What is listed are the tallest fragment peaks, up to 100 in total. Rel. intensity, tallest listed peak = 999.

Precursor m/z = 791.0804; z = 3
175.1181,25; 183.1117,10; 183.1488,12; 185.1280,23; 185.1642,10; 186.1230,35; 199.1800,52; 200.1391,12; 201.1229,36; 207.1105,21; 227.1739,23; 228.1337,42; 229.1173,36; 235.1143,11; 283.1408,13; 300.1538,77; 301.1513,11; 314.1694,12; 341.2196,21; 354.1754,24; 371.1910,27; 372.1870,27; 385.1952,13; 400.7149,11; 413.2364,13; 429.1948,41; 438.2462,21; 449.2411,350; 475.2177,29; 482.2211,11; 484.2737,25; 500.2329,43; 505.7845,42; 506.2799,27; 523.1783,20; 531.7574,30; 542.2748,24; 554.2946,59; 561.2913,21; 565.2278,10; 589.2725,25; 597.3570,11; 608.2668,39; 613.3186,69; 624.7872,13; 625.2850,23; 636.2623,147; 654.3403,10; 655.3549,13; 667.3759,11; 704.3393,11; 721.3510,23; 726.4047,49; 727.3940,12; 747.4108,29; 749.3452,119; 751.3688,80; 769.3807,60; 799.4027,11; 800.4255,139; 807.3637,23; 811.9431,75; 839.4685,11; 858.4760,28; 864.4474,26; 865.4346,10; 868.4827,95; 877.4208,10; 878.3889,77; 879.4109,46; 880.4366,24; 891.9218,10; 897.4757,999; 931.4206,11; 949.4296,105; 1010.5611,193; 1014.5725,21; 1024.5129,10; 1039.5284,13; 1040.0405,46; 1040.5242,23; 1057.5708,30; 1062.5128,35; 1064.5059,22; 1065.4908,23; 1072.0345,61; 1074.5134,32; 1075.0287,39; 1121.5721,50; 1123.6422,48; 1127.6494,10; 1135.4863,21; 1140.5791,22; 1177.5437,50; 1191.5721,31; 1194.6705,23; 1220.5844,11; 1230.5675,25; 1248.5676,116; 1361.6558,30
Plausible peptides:
1) ADGKC(triox)LIEALDAILPPSRPTDK | probable, 90%
Modifications: trioxidation on C5; Formula: C101H171N27O36S; Share of listed intensity explained: 71%; Bond coverage: 12 of 21; Order not fixed by the main ion series: A1-K4, P16-K22
Peak assignments: 800.4255 [y7]; 400.7149 [y7 2+]; 897.4757 [y8 +P]; 449.2411 [y8 2+]; 1010.5611 [y9 +L]; 505.7845 [y9 2+]; 1123.6422 [y10 +I]; 1194.6705 [y11 +A]; 655.3549 [y12 2+ +D]; 747.4108 [y14 2+ +AL]; 811.9431 [y15 2+ +E]; 868.4827 [y16 2+ +I]; 372.1870 [b4]; 523.1783 [b5 +C(triox)]; 636.2623 [b6 +L]; 749.3452 [b7 +I]; 878.3889 [b8 +E]; 949.4296 [b9 +A]; 475.2177 [b9 2+]; 1062.5128 [b10 +L]; 531.7574 [b10 2+]; 1177.5437 [b11 +D]; 589.2725 [b11 2+]; 1248.5676 [b12 +A]; 624.7872 [b12 2+]; 1361.6558 [b13 +I]; 880.4366 [y8-NH3]; 354.1754 [b4-H2O]; 931.4206 [b9-H2O]; 1230.5675 [b12-H2O]; 608.2668 [a6]; 721.3510 [a7]; 1220.5844 [a12]; 185.1280 [int(AL)]; 186.1230 [int(GK)]; 199.1800 [int(LI-CO)]; 201.1229 [int(LD-CO)]; 227.1739 [int(LI)]; 229.1173 [int(LD)]; 300.1538 [int(ALD)]; 301.1513 [int(DGK)]; 314.1694 [int(IEA)]; 371.1910 [int(ALDA)]; 413.2364 [int(LDAI)]; 429.1948 [int(EALD)]; 438.2462 [int(PPSR)]

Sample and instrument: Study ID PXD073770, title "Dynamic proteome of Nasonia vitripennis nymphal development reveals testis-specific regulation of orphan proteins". Organism(s): Nasonia vitripennis. Proteomic profiling of heads, legs and testes of Nasonia vitripennis males across four successive pupal stages (white, red-eyed white, bicolor, black nymph), with a focus on testis differentiation. Each tissue and stage was sampled as three independent pools of 64 wasps. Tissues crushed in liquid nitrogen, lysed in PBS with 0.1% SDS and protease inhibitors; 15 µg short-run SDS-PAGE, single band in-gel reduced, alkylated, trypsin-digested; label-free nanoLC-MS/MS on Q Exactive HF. Proteolysis was carried out with trypsin. The peptides were measured on Q Exactive HF.